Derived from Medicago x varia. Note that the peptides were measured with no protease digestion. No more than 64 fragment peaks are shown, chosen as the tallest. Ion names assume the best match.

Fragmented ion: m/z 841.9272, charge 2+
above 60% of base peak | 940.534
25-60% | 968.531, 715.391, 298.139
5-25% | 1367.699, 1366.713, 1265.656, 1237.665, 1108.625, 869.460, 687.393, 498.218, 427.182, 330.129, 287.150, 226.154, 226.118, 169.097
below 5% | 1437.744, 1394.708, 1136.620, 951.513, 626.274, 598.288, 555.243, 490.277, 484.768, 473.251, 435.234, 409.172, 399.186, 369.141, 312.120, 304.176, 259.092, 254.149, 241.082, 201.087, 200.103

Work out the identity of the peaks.
m/z 304.18: b2 +FR
m/z 490.28: b4 +VS
m/z 715.39: b6 +PQ
m/z 869.46: b8 +PG
m/z 435.23: b8^2+
m/z 968.53: b9 +V
m/z 484.77: b9^2+
m/z 1136.62: b11 +PA
m/z 1265.66: b12 +E
m/z 1394.71: b13 +E
m/z 200.10: y3-H2O
m/z 287.15: b2-NH3
m/z 473.25: b4-NH3
m/z 687.39: a6
m/z 940.53: a9
m/z 1108.63: a11
m/z 1237.67: a12
m/z 1366.71: a13
m/z 254.15: int. PGV
m/z 298.14: int. PAE
m/z 312.12: int. AEE-H2O
m/z 330.13: int. AEE
m/z 427.18: int. PAEE
m/z 498.22: int. PAEEA
m/z 555.24: int. PAEEAG

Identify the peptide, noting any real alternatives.
FRVSPQPGVPAEEAGAA
Confidence: 99%

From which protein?
Ribulose bisphosphate carboxylase large chain (rbcL, P04991, Medicago sativa), residues 40 to 56 (other genes whose proteins hold it: 8).

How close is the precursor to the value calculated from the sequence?
The deviation from the calculated m/z of 841.9285 is -1.5 ppm.